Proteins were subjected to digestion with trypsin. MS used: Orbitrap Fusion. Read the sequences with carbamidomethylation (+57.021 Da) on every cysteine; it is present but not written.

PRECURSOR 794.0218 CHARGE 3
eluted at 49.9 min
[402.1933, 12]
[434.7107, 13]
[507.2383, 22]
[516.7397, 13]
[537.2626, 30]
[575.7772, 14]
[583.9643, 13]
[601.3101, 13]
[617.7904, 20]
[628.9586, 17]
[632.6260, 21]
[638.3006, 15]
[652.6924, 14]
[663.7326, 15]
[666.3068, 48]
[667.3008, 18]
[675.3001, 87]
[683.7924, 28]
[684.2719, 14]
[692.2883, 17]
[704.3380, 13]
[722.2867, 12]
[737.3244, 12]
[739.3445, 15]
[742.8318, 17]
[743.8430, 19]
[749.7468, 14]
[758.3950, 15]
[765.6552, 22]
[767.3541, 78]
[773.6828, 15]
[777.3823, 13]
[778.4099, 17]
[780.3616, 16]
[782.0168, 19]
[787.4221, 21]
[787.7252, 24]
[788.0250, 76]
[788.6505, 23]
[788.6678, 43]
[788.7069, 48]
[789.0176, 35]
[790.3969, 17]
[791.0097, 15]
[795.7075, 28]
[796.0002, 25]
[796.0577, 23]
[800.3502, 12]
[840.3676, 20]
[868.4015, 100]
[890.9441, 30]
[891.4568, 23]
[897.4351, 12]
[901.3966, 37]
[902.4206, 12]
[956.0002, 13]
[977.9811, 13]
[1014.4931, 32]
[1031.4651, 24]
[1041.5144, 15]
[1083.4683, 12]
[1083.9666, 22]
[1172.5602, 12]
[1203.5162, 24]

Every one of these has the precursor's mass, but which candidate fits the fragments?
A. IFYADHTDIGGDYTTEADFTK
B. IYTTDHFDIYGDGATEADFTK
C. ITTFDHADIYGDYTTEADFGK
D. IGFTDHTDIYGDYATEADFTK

Answer: C, ITTFDHADIYGDYTTEADFGK. A count of matched b and y ions gives 0 for A, 0 for B, 13 for C and 0 for D.

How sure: confident, 99%
Annotated peaks:
y5	537.2626
y6	666.3068
y7	767.3541
y8	868.4015
y8^2+	434.7107
y9	1031.4651
y11	1203.5162
y12^2+	683.7924
y19^2+	1083.4683
b8	901.3966
b9	1014.4931
b11^2+	617.7904
b12^2+	675.3001
y9-H2O^2+	507.2383
prec-H2O^3+	788.0250
y19^2+ isotope	1083.9666